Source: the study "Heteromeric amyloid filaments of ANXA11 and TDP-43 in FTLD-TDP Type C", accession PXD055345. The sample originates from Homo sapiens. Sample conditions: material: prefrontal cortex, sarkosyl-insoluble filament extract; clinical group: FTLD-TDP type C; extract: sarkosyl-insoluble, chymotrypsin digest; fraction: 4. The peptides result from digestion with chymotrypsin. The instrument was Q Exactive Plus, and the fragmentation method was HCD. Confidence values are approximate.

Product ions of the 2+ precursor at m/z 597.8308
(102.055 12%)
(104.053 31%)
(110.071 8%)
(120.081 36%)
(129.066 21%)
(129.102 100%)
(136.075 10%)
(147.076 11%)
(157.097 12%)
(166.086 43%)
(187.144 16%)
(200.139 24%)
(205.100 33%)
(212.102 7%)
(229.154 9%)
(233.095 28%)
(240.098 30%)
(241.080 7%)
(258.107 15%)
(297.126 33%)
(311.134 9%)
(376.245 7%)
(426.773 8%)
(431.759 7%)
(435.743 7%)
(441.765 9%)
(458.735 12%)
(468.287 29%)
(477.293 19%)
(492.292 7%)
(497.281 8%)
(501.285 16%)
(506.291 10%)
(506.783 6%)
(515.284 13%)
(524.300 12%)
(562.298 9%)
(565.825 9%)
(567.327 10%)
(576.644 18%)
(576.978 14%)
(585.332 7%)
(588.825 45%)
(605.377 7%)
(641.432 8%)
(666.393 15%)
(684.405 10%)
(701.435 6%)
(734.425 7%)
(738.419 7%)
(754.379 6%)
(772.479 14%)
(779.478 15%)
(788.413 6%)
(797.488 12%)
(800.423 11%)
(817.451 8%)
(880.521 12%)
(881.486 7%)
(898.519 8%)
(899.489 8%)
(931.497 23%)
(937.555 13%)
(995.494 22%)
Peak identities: 166.086 y1 +F | 297.126 y2 +M | 738.419 y6 | 937.555 y8 +AK | 258.107 b2 +EQ | 585.332 b5 +AKK | 684.405 b6 +V | 797.488 b7 +I | 898.519 b8 +T | 515.284 b9^2+ +M | 524.300 y9-18^2+ | 240.098 b2-18 | 241.080 b2-17 | 311.134 b3-18 | 567.327 b5-18 | 666.393 b6-18 | 779.478 b7-18 | 880.521 b8-18 | 506.291 b9-18^2+ | 506.783 b9-17^2+ | 102.055 a1 | 588.825 precursor-18^2+ | 200.139 int(AK) | 205.100 int(TM-28) | 233.095 int(TM) | 104.053 M immonium | 120.081 F immonium
Peptide call: EQAKKVITMF, very high, 99%
Mass error: -0.7 ppm
Share of listed intensity explained: 50%
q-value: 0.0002
Organism: Homo sapiens
Residues whose order the peaks leave open: E1-Q2, A3-K4